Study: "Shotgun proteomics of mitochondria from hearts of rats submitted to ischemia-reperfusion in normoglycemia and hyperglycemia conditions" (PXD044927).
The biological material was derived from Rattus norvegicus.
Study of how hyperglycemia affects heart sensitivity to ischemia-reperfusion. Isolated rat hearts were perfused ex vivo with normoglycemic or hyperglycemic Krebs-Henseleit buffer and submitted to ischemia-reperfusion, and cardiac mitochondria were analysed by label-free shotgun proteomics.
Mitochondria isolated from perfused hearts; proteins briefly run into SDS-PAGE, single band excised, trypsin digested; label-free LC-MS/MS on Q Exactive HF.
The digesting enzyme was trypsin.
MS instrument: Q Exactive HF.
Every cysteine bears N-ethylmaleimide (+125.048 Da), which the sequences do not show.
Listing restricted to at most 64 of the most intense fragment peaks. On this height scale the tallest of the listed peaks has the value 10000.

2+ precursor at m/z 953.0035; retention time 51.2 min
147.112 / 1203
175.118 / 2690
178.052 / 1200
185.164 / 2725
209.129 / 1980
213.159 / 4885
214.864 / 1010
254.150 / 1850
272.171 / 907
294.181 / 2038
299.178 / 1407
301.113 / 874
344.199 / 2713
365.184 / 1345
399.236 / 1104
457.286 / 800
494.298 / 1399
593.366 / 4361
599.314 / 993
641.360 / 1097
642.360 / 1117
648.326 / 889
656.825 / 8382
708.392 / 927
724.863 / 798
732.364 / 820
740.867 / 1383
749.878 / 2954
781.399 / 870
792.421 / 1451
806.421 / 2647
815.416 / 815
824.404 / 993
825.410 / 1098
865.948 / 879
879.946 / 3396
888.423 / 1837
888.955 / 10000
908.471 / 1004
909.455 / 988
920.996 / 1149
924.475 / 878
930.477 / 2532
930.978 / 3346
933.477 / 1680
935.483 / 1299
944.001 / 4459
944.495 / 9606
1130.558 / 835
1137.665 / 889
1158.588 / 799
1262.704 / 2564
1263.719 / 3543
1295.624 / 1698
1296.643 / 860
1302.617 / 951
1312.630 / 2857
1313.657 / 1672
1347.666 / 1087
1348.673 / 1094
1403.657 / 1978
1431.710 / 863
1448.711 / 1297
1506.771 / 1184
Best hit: RIERELAEAEDVSIFK
Posterior probability: 99%
Also possible: none
Calculated mass: 1904.0003 Da | Matched intensity: 38% | Bond coverage: 8 of 15 | Measured neutral mass: 1903.992 Da | Stretches of unproven order: R1-E3, R4-E8, A9-E10
Interpreted peaks: 147.112 is y_1+, 294.181 is y_2+, 399.236 is b_3+, 494.298 is y_4+, 593.366 is y_5+, 599.314 is b_10++, 656.825 is b_11++, 708.392 is y_6+, 740.867 is b_13-H2O++, 749.878 is b_13++, 806.421 is b_14++, 865.948 is y_15-H2O++, 879.946 is b_15++, 908.471 is y_8+, 944.001 is precursor-H2O++, 944.495 is precursor-NH3++, 1295.624 is b_11-NH3+, 1506.771 is y_13+